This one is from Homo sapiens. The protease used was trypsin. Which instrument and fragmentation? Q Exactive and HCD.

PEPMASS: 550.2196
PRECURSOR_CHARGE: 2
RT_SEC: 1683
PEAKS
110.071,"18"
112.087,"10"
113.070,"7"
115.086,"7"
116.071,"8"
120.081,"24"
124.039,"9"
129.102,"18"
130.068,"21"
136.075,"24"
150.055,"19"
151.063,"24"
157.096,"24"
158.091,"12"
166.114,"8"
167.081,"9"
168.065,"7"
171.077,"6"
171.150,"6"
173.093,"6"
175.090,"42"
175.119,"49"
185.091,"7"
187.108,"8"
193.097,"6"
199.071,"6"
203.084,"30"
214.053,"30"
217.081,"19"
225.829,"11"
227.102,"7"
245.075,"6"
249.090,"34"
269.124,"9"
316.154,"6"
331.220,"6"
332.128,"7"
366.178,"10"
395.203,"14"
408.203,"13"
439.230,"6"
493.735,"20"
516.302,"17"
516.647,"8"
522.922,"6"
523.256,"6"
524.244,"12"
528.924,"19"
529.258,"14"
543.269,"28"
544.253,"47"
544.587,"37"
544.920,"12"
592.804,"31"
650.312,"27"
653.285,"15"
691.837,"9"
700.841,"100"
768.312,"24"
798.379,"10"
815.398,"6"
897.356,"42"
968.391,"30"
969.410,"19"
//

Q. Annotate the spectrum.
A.
m/z 175.119: y1 +R
m/z 395.203: y3 +GY
m/z 524.244: y4 +E
m/z 653.285: y5 +E
m/z 768.312: y6 +D
m/z 897.356: y7 +E
m/z 968.391: y8 +A
m/z 203.084: b2 +MA
m/z 332.128: b3 +E
m/z 158.091: y1-NH3
m/z 175.090: a2
m/z 112.087: R-NH3 immonium
m/z 136.075: Y immonium

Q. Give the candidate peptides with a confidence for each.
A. MAEDEEGYR, 99%

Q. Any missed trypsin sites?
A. No missed sites.

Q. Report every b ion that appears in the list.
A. b2 and b3.

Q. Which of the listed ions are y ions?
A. y1, y3, y4, y5, y6, y7 and y8.